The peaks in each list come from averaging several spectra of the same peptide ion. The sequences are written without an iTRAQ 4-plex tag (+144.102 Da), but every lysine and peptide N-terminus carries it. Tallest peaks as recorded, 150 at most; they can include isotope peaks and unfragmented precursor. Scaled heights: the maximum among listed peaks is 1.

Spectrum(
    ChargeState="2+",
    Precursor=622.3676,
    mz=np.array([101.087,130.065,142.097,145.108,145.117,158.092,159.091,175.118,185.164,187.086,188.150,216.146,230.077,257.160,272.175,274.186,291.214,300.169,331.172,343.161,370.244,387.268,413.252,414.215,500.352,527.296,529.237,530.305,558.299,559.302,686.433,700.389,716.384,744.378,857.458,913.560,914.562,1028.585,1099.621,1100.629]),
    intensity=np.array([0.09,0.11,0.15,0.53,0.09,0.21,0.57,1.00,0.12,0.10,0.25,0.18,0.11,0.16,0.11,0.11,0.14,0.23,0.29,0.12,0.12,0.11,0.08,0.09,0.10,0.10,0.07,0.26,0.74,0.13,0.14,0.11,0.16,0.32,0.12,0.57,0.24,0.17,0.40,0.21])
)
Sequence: ADGGLWLLVR, probability 99%
Modified residues: only the fixed ones; Molecular formula: C55[13C]3H94N15[15N]O14; Matched intensity: 81%; Backbone bonds with an ion: 7 of 9; Protein match: Photosystem II stability/assembly factor HCF136, chloroplastic (HCF136, O82660); Protein's organism: Arabidopsis thaliana; Order taken from the database: G3-L5
Ion assignments: 175.118 y1, 274.186 y2, 387.268 y3, 500.352 y4, 686.433 y5, 913.560 y8, 1028.585 y9, 216.146 b1, 331.172 b2, 558.299 b5, 744.378 b6, 857.458 b7, 158.092 y1-NH3, 257.160 y2-NH3, 370.244 y3-NH3, 188.150 a1, 530.305 a5, 716.384 a6, 230.077 internal DGG, 272.175 internal LW-CO, 300.169 internal LW, 343.161 internal DGGL, 413.252 internal LWL, 414.215 internal GGLW, 159.091 Imm-W, 145.108 intact tag, 559.302 b5 isotope, 914.562 y8 isotope

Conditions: In terms of species, the sample is from Arabidopsis thaliana. Fragmentation used: HCD.